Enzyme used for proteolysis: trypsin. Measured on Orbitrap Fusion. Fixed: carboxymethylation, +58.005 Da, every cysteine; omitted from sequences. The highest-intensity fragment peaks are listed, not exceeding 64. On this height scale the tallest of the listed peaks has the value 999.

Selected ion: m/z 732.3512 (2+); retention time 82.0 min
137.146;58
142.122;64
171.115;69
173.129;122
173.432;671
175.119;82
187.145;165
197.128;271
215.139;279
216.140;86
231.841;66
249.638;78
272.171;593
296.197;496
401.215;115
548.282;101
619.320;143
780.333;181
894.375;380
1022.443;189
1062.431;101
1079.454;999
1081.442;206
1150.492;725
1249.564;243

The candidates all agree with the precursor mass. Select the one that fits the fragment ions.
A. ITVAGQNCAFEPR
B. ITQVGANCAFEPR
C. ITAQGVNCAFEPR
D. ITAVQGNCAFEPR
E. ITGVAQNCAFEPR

It is A, ITVAGQNCAFEPR. How many b and y ions match? 12 for A, 10 for B, 9 for C, 10 for D and 10 for E.

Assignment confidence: 0.99
Fragment annotation: y9 (1079.454); y10 (1150.492); y2 (272.171); b3-H2O (296.197); y7 (894.375); b2 (215.139); b2-H2O (197.128); y11 (1249.564); y8 (1022.443); y6 (780.333); a2 (187.145); y5 (619.320); y3 (401.215); y4 (548.282); y9-NH3 (1062.431); y1 (175.119)